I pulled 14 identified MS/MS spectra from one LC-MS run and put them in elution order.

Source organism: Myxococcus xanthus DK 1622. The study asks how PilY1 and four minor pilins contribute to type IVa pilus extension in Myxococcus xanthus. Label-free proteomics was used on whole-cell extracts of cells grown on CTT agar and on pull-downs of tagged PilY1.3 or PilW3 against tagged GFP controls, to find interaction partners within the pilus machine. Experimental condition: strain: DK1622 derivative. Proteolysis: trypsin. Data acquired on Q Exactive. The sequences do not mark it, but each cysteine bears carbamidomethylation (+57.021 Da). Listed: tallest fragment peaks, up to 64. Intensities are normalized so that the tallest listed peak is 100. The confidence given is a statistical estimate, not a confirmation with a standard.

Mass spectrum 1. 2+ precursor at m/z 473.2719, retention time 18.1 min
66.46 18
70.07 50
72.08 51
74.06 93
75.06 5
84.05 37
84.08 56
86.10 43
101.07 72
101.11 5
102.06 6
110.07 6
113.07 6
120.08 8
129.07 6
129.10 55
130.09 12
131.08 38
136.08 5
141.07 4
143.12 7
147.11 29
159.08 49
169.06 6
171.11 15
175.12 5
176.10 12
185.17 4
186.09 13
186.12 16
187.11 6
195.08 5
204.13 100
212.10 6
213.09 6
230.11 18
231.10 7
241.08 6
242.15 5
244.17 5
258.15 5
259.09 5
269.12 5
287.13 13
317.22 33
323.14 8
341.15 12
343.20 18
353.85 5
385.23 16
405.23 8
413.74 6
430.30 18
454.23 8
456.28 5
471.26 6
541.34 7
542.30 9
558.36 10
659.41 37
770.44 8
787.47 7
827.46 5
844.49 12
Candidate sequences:
1) TGQTQLIGK, probability 99%
Assigned peaks:
ion	m/z
y2	204.13
a1	74.06
Imm-Q	101.07
Imm-K-NH3	84.08
y1-H2O	129.10
b2	159.08
Imm-L/I	86.10
a2	131.08
y6	659.41
Imm-Q-NH3	84.05
y3	317.22
y1	147.11
internal QT	230.11
internal TQL	343.20
y4	430.30
y2-H2O	186.12
y7-H2O++	385.23
internal IG	171.11
b3	287.13
internal GQ	186.09
y1-NH3	130.09
y8	844.49
y5	558.36
y7-NH3	770.44
y7	787.47
internal IG-CO	143.12
y5-NH3	541.34
internal QT-H2O	212.10
y2-NH3	187.11
y8-H2O++	413.74
internal QTQL	471.26
Imm-K	101.11
b3-H2O	269.12
y8-NH3	827.46
internal TQLI	456.28
internal QL	242.15
b2-H2O	141.07

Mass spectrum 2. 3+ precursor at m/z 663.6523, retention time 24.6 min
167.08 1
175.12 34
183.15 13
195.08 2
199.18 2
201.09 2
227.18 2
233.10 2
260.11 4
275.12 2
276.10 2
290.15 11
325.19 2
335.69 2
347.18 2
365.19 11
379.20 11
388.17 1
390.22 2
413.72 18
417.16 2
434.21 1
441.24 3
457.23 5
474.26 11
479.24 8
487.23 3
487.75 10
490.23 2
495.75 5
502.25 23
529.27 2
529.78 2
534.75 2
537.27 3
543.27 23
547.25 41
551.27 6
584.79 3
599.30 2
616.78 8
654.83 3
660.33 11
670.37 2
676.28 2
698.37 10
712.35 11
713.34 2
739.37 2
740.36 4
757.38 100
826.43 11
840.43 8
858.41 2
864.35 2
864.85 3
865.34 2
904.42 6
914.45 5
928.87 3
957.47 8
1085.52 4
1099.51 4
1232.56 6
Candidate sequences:
1) LNHHPVQMQM(ox)PIGAEDR, probability 99%
Assigned peaks:
ion	m/z
y7	757.38
y5	547.25
y1	175.12
b4	502.25
b9++	543.27
b7++	413.72
y7++	379.20
y6	660.33
y2	290.15
a4	474.26
b7	826.43
b3	365.19
b6	698.37
b8++	479.24
b8	957.47
b10++	616.78
y8	904.42
b10	1232.56
y7-NH3	740.36
internal QM	260.11
y10-CH4SO	1099.51
b9	1085.52
internal VQMQ	487.23
y7-H2O	739.37
internal QM(ox)	276.10
y4	490.23
b3-H2O	347.18
a6	670.37
internal HH	275.12
internal AE	201.09
b12-NH3++	713.34
b5	599.30
internal PVQ	325.19
b9-NH3++	534.75

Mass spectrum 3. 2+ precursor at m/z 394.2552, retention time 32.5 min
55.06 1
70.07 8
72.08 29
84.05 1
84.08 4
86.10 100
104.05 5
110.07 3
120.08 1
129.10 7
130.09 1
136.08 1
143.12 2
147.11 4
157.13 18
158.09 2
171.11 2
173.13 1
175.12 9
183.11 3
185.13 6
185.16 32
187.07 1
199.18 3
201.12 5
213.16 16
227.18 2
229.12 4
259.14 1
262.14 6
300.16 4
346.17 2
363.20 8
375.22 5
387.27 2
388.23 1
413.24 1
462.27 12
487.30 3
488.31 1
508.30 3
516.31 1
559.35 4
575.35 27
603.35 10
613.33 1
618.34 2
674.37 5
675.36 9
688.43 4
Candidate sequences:
1) VLLVSTR, probability 99%
Assigned peaks:
ion	m/z
Imm-L/I	86.10
a2	185.16
Imm-V	72.08
y5	575.35
b2	213.16
y4	462.27
y1	175.12
y3	363.20
y6	688.43
internal LL-CO	199.18
y1-NH3	158.09
y3-NH3	346.17
internal LL	227.18
y2-NH3	259.14
Probable co-eluting peptide: LGMVNVR (2+, m/z 394.73): b2 171.11, y3 388.23, y4 487.30, y5 618.34, y6 675.36

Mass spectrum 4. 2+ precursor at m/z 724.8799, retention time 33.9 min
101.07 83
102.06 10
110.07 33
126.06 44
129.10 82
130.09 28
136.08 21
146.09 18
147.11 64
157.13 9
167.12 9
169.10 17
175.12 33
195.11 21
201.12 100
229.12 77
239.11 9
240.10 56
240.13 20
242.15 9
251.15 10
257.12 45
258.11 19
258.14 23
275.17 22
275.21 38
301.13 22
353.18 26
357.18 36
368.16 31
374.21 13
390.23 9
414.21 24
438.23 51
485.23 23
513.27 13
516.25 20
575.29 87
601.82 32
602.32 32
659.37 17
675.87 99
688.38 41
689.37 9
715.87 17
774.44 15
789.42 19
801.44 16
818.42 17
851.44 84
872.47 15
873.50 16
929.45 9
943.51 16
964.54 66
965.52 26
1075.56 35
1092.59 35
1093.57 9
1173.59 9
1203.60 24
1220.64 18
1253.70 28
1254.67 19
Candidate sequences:
1) VEQQLYIHYQK, probability 99%
Assigned peaks:
ion	m/z
a2	201.12
y4	575.29
y6	851.44
Imm-Q	101.07
y1-H2O	129.10
b2	229.12
y7	964.54
y1	147.11
internal EQ-H2O	240.10
y3	438.23
internal QQ	257.12
y5	688.38
b3	357.18
y8	1092.59
y8-NH3	1075.56
Imm-H	110.07
y9-NH3++	602.32
y1-NH3	130.09
internal YIH	414.21
y2-NH3	258.14
b4	485.23
y2	275.17
internal HY	301.13
Imm-Y	136.08
internal EQ	258.11
y9	1220.64
prec-H2O++	715.87
internal IH	251.15
Imm-E	102.06
internal QL	242.15

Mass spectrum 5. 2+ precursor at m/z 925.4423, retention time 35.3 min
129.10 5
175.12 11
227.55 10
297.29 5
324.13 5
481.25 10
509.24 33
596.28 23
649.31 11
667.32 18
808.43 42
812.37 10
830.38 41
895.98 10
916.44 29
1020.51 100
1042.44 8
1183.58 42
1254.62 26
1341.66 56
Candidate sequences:
1) GKEGHSAYPDSGASAIFR, probability 90%
Assigned peaks:
ion	m/z
y10	1020.51
y13	1341.66
y8	808.43
y11	1183.58
b8	830.38
b5	509.24
prec-H2O++	916.44
y12	1254.62
b6	596.28
b7	667.32
y1	175.12
b7-H2O	649.31
b8-H2O	812.37
a5	481.25
internal EGH	324.13

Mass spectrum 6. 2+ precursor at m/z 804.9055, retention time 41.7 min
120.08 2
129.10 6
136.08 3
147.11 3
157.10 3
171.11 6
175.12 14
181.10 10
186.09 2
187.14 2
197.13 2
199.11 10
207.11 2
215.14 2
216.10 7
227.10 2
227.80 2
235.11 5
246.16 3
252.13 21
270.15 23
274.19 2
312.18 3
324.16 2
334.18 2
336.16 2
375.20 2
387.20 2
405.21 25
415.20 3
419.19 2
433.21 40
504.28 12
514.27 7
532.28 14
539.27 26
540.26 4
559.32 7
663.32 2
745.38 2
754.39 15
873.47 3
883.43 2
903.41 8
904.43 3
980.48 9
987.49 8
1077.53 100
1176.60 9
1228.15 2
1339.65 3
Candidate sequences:
1) PTAYVPPEPGGGVPDR, probability 90%
Assigned peaks:
ion	m/z
y11	1077.53
b4	433.21
y11++	539.27
a4	405.21
b3	270.15
b3-H2O	252.13
y8	754.39
y1	175.12
b5	532.28
a5	504.28
b2-H2O	181.10
b2	199.11
y10	980.48
y12	1176.60
b5-H2O	514.27
internal GV-CO	129.10
a2	171.11
internal AY	235.11
internal GV	157.10
Imm-Y	136.08
b4-H2O	415.20
y13	1339.65
internal TAY	336.16
y3	387.20
internal AY-CO	207.11
y9	883.43
internal AYV	334.18
internal PPE	324.16
internal VP	197.13
internal PE	227.10

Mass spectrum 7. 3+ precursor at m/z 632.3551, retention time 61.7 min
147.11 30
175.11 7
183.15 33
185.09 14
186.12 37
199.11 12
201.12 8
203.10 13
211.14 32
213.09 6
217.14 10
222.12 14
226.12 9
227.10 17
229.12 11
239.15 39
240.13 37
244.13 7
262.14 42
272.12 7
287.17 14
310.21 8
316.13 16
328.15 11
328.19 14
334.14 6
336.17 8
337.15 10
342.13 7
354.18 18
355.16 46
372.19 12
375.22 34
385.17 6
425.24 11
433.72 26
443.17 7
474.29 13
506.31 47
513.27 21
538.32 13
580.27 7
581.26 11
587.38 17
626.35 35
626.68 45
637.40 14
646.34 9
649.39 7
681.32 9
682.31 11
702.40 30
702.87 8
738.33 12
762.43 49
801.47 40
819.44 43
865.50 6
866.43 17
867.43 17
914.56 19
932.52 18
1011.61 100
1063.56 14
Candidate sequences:
1) QKDPETGKPLVDLVLDK, probability 99%
Assigned peaks:
ion	m/z
y9	1011.61
y14++	762.43
y9++	506.31
b3-NH3	355.16
prec-NH3+++	626.68
y2	262.14
y7	801.47
b2-H2O	239.15
internal GK	186.12
b2-NH3	240.13
prec-H2O+++	626.35
y3	375.22
internal PL-CO	183.15
internal PL	211.14
y6	702.40
y1	147.11
b8-H2O++	433.72
internal PETGK	513.27
y8	914.56
b3-H2O	354.18
y5	587.38
internal PE	227.10
b8-H2O	866.43
b8-NH3	867.43
internal DP-CO	185.09
internal TGK	287.17
internal LVD	328.19
internal PLVDLV	637.40
y4	474.29
internal PLVDL	538.32
b3	372.19
internal PE-CO	199.11
internal PET	328.15
b5-NH3	581.26
internal DL	229.12
b6-NH3	682.31
b6-H2O	681.32
b12-NH3++	646.34
b4-H2O++	226.12
internal DL-CO	201.12
internal PLV	310.21
b13-NH3++	702.87
y12++	649.39
y2-H2O	244.13
b5-H2O	580.27
internal DPE	342.13
internal DP	213.09
internal PETG	385.17
Probable co-eluting peptide: TTMIGSVCGLVK (2+, m/z 633.33): b2 203.10, b3 334.14, y8 819.44, y9 932.52, y10 1063.56

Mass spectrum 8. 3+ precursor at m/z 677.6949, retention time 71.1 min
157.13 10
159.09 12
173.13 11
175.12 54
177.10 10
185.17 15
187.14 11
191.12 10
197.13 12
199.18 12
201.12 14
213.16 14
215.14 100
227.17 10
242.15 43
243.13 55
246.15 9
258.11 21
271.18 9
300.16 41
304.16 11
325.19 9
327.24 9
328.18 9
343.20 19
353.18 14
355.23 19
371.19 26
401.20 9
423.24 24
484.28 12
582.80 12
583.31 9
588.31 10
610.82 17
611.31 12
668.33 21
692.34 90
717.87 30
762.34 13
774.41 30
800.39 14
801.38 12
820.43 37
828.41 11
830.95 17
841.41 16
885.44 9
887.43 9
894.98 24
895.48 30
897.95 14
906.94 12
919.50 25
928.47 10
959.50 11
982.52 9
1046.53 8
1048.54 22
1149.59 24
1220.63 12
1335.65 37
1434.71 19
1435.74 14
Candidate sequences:
1) IEGALLVDATEVKPGDTFR, probability 99%
Assigned peaks:
ion	m/z
a2	215.14
y6	692.34
b2	243.13
y1	175.12
internal GAL	242.15
b3	300.16
y12	1335.65
y7	820.43
y17++ iso1	895.48
y13++	717.87
y14++	774.41
b4	371.19
y8	919.50
y17++	894.98
y3	423.24
y10	1149.59
y9	1048.54
internal EGA	258.11
y12++	668.33
y13	1434.71
internal GALL	355.23
a4	343.20
y11++	610.82
y15++	830.95
internal LV-CO	185.17
b4-H2O	353.18
internal LV	213.16
y11	1220.63
internal LL-CO	199.18
b5	484.28
y18++	959.50
internal LL	227.17
internal ATEV	401.20
internal LVD	328.18

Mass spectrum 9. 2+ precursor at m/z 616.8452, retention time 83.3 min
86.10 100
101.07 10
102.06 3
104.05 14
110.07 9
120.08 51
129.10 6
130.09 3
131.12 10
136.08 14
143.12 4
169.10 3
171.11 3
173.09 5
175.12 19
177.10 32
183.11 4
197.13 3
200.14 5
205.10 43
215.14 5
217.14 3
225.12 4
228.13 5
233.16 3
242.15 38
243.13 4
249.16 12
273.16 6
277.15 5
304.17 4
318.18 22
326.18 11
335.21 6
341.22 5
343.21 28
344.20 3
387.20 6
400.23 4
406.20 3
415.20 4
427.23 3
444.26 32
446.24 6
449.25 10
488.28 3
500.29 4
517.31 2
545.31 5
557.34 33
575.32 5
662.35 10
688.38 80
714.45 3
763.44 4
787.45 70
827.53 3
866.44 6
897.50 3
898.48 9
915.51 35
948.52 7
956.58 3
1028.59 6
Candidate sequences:
1) GFLQVMLTPAR, probability 99%
Assigned peaks:
ion	m/z
Imm-L/I	86.10
y6	688.38
y7	787.45
Imm-F	120.08
b2	205.10
internal LQ	242.15
y8	915.51
y5	557.34
a2	177.10
y4	444.26
y3	343.21
b3	318.18
y1	175.12
Imm-M	104.05
y3-NH3	326.18
y8-H2O++	449.25
Imm-Q	101.07
y8-NH3	898.48
y9	1028.59
b4	446.24
internal LT	215.14
internal LQV	341.22
internal QV-CO	200.14
internal QV	228.13
b5	545.31
internal PA	169.10
y4-NH3	427.23
y8-H2O	897.50
internal VML	344.20
internal LT-H2O	197.13
internal FLQV	488.28
a5	517.31

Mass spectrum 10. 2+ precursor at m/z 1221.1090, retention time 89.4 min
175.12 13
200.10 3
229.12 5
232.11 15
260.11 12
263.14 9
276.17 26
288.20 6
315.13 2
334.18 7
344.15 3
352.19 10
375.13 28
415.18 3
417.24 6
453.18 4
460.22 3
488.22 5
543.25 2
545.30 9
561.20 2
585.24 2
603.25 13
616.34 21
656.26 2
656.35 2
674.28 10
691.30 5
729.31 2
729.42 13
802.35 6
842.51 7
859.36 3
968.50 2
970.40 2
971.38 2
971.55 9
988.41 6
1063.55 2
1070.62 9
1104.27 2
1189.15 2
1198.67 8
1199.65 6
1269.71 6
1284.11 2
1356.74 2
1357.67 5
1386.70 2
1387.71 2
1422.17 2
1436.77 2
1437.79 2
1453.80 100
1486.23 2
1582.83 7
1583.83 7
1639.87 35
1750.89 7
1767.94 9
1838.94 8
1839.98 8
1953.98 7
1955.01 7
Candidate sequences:
1) CVDLDAQGEPSAQVELLAQEIR, probability 99%
Assigned peaks:
ion	m/z
y13	1453.80
y15	1639.87
b3	375.13
y5	616.34
a2	232.11
b5	603.25
y6	729.42
y1	175.12
b2	260.11
b6	674.28
y16	1767.94
y8	971.55
y4	545.30
y9	1070.62
y17	1838.94
y10	1198.67
y16-NH3	1750.89
y18	1953.98
y7	842.51
y14 iso1	1583.83
y14	1582.83
y3	417.24
b7	802.35
y2	288.20
y11	1269.71
b9	988.41
internal DL	229.12
b4	488.22
a4	460.22
internal DLD	344.15
internal DLDA	415.18
internal AQ	200.10
b8	859.36
y13-NH3	1436.77
internal DAQ	315.13
b9-NH3	971.38
y18-H2O++	968.50
y12	1356.74
b5-H2O	585.24
b9-H2O	970.40

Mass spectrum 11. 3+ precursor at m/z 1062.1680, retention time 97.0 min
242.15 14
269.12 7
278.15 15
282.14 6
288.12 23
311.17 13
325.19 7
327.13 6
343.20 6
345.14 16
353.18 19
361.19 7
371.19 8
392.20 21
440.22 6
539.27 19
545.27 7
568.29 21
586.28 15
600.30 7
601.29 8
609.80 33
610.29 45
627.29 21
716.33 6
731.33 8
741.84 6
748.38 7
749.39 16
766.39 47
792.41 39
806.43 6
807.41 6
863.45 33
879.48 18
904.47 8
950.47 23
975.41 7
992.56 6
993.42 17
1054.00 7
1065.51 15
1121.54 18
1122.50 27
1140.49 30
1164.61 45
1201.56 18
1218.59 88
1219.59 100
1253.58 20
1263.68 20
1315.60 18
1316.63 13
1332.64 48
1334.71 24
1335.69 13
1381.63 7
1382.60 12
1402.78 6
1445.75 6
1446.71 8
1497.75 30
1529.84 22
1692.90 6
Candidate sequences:
1) EIGASQYDEFLQTDAAINPGNSGGPLFNMK, probability 99%
Assigned peaks:
ion	m/z
y12 iso1	1219.59
y12	1218.59
y13	1332.64
y8	863.45
y12++	609.80
b10	1140.49
y9	950.47
internal TDA	288.12
y3	392.20
b11	1253.58
y4	539.27
b4-H2O	353.18
y13-NH3	1315.60
y11	1121.54
y12-NH3	1201.56
b9	993.42
y6	749.39
internal QTD	345.14
y2	278.15
b6	586.28
internal LQ	242.15
b4	371.19
b7-H2O	731.33
y12-NH3++	601.29
b12	1381.63
internal NPG	269.12
internal INP	325.19
b9-H2O	975.41
a4	343.20
b5-H2O	440.22
internal QTD-H2O	327.13
y7	806.43
b3-H2O	282.14

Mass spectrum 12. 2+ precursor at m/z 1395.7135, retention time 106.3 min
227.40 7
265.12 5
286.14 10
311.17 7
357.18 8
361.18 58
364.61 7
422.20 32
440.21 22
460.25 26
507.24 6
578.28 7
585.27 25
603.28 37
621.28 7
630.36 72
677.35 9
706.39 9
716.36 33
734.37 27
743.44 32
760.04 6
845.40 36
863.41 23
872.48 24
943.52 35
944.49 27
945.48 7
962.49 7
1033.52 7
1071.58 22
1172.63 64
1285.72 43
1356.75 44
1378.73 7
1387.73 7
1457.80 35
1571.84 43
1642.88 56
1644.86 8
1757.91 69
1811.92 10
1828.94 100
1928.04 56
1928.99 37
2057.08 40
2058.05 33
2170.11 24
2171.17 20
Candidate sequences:
1) EGVATYLEVADANTALTQAEIGLVGER, probability 99%
Assigned peaks:
ion	m/z
y18	1828.94
y6	630.36
y17	1757.91
y11	1172.63
y3	361.18
y16	1642.88
y19	1928.04
y13	1356.75
y12	1285.72
y15	1571.84
y20	2057.08
b6-H2O	603.28
b8-H2O	845.40
y9	943.52
y14	1457.80
b7-H2O	716.36
y7	743.44
b7	734.37
y4	460.25
y8	872.48
y21	2170.11
b8	863.41
y10	1071.58
b5-H2O	440.21
y18-NH3	1811.92
b3	286.14
b4	357.18
b10	1033.52
b6	621.28
b9	962.49
internal TYLE	507.24
internal TY	265.12

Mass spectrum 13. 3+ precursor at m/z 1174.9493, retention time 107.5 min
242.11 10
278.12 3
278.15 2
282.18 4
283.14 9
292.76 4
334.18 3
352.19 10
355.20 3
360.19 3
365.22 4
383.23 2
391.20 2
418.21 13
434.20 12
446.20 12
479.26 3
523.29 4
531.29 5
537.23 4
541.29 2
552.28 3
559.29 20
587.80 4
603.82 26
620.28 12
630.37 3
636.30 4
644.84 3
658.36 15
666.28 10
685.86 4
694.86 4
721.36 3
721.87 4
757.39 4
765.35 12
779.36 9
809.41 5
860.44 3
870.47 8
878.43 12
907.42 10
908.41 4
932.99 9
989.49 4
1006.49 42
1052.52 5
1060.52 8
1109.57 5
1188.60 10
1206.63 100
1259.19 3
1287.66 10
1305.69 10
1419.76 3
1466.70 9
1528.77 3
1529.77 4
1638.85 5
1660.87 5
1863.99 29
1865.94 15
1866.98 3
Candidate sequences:
1) VPYFEEIQPALTASLPAGGYLVPPAHATWVEAK, probability 85%
2) none of these, probability 15%
Assigned peaks:
ion	m/z
y11	1206.63
b8	1006.49
y18	1863.99
y11++	603.82
internal PAGGYL	559.29
b7	878.43
internal PAGGY	446.20
b6	765.35
internal PYFEE	666.28
y11-H2O	1188.60
y12	1305.69
b11	1287.66
internal PAGG	283.14
internal PYFEEI	779.36
y15	1638.85
y10	1109.57
internal VPPA	365.22
b14-NH3	1529.77
b5	636.30
internal PYFE	537.23
internal PAL	282.18
b14-H2O	1528.77
b18-H2O	1866.98
b3	360.19
y25++	1259.19
y12-NH3++	644.84
internal GGY	278.12
internal GYL	334.18
internal PALT	383.23
internal GGYL	391.20

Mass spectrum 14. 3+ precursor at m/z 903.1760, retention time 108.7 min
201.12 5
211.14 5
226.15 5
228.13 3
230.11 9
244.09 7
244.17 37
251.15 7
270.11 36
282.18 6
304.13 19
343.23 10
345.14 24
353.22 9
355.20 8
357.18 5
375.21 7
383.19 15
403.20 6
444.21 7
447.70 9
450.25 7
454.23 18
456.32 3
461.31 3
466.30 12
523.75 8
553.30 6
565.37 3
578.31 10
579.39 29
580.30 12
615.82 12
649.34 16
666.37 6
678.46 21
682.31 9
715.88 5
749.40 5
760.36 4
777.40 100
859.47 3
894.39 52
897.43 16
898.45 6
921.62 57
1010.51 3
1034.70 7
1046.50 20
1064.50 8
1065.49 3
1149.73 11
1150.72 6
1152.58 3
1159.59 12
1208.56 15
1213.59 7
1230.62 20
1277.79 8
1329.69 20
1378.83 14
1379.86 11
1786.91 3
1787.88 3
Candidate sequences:
1) HIAQQAQPGDLAVTQDIPLAALLVPK, probability 99%
Assigned peaks:
ion	m/z
b7	777.40
y9	921.62
y2	244.17
internal PGD	270.11
internal PLAALL	579.39
internal TQD	345.14
b12	1230.62
b10	1046.50
b13	1329.69
internal QDIP	454.23
b6	649.34
internal PGDL	383.19
y13	1378.83
b11	1159.59
b12++	615.82
internal PLAAL	466.30
b11++	580.30
y11	1149.73
y3	343.23
b5	578.31
internal PLAA	353.22
internal TQ	230.11
b10++	523.75
y12	1277.79
internal QD	244.09
b2	251.15
internal VTQD	444.21
y10	1034.70
b4	450.25
b12-NH3	1213.59
internal PLA	282.18
internal PGDLAV	553.30
internal QDI	357.18
internal VT	201.12
a7	749.40
y2-H2O	226.15
internal IP	211.14
b14++	715.88
y9++	461.31
y4	456.32
b17	1786.91